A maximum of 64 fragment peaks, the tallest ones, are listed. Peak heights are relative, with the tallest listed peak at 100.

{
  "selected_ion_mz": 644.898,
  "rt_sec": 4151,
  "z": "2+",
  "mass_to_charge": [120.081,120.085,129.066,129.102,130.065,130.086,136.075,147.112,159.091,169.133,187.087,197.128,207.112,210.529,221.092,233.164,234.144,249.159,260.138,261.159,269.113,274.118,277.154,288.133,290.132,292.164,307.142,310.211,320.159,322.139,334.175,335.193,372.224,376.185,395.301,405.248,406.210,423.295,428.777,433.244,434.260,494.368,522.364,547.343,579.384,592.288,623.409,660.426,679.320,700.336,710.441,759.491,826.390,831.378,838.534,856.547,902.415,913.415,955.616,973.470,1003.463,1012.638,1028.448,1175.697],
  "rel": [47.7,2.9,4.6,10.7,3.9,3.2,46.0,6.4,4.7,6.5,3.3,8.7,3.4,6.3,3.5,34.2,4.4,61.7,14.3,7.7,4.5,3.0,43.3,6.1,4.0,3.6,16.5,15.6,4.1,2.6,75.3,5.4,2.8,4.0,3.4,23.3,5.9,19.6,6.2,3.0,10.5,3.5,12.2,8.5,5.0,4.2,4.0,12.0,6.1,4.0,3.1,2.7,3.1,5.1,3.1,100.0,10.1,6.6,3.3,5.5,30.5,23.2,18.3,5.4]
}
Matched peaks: 147.112 is y(1) +K, 234.144 is y(2) +S, 335.193 is y(3) +T, 434.260 is y(4) +V, 547.343 is y(5) +L, 660.426 is y(6) +L, 759.491 is y(7) +V, 856.547 is y(8) +P, 428.777 is y(8)++, 955.616 is y(9) +V, 1012.638 is y(10) +G, 1175.697 is y(11) +Y, 277.154 is b(2) +LY, 334.175 is b(3) +G, 433.244 is b(4) +V, 129.102 is y(1)-H2O, 130.086 is y(1)-NH3, 838.534 is y(8)-H2O, 249.159 is a(2), 405.248 is a(4), 169.133 is internal VP-CO, 197.128 is internal VP, 221.092 is internal YG, 310.211 is internal PVL, 320.159 is internal YGV, 423.295 is internal PVLL, 522.364 is internal PVLLV, 623.409 is internal PVLLVT, 136.075 is imm. Y
Peptide call: LYGVPVLLVTSK
Confidence in the match: 99%
Modified residues: none
Theoretical neutral mass: 1287.7802 Da
Intensity explained: 64%
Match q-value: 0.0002
Protein: ADP-ribosylation factor-like protein 3 (LOC116303450, A0A6P8IR22)
Residues: 161-172
Precursor neutral mass: 1287.781 Da
Order taken from the database: none
Likely interfering peptide: TWTAMNTYFR (2+), giving 288.133 is b(2), 700.336 is y(5), 831.378 is y(6), 902.415 is y(7), 1003.463 is y(8)

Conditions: Sampled organism(s): Actinia fragacea. Sample details: material: nematocysts; extract: SDT buffer protein extract, trypsin digest. Enzyme used for proteolysis: trypsin. Spectra were acquired on Q Exactive HF.